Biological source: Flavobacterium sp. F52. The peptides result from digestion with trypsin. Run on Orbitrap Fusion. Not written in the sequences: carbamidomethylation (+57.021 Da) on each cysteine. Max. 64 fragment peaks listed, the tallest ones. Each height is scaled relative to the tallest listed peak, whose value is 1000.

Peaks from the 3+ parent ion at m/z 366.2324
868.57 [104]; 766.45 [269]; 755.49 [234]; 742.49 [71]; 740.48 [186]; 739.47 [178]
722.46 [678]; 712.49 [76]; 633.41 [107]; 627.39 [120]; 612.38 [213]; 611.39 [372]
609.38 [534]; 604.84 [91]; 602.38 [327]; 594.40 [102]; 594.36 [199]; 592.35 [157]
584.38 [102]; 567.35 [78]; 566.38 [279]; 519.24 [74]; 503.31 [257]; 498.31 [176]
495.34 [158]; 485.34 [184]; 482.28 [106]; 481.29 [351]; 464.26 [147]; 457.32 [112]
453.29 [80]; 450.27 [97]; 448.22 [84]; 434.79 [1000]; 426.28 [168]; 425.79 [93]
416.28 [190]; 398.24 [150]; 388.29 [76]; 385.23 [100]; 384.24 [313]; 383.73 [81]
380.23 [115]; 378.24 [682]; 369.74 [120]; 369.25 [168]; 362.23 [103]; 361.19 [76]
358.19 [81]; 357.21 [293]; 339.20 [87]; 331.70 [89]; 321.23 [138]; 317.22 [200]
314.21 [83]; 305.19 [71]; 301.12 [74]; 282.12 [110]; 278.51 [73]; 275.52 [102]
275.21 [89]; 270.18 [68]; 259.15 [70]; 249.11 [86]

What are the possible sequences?
#1 EVINRPIKK (0.99)

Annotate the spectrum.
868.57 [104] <y_7>; 766.45 [269] <?>; 755.49 [234] <y_6>; 742.49 [71] <?>; 740.48 [186] <?>; 739.47 [178] <?>
722.46 [678] <?>; 712.49 [76] <?>; 633.41 [107] <?>; 627.39 [120] <?>; 612.38 [213] <?>; 611.39 [372] <?>
609.38 [534] <?>; 604.84 [91] <?>; 602.38 [327] <?>; 594.40 [102] <?>; 594.36 [199] <?>; 592.35 [157] <?>
584.38 [102] <?>; 567.35 [78] <?>; 566.38 [279] <?>; 519.24 [74] <?>; 503.31 [257] <?>; 498.31 [176] <?>
495.34 [158] <int. RPIK>; 485.34 [184] <y_4>; 482.28 [106] <?>; 481.29 [351] <int. INRP>; 464.26 [147] <?>; 457.32 [112] <?>
453.29 [80] <?>; 450.27 [97] <?>; 448.22 [84] <?>; 434.79 [1000] <y_7++>; 426.28 [168] <y_7-NH3++>; 425.79 [93] <?>
416.28 [190] <?>; 398.24 [150] <?>; 388.29 [76] <y_3>; 385.23 [100] <?>; 384.24 [313] <?>; 383.73 [81] <?>
380.23 [115] <?>; 378.24 [682] <y_6++>; 369.74 [120] <y_6-NH3++>; 369.25 [168] <?>; 362.23 [103] <?>; 361.19 [76] <?>
358.19 [81] <?>; 357.21 [293] <?>; 339.20 [87] <?>; 331.70 [89] <?>; 321.23 [138] <y_5++>; 317.22 [200] <?>
314.21 [83] <a_3>; 305.19 [71] <?>; 301.12 [74] <?>; 282.12 [110] <?>; 278.51 [73] <?>; 275.52 [102] <?>
275.21 [89] <y_2>; 270.18 [68] <?>; 259.15 [70] <?>; 249.11 [86] <?>
Looks chimeric with: KVSVAVK, 2+, precursor 365.74. Ions: 317.22 [y_3]; 416.28 [y_4]; 503.31 [y_5]; 602.38 [y_6]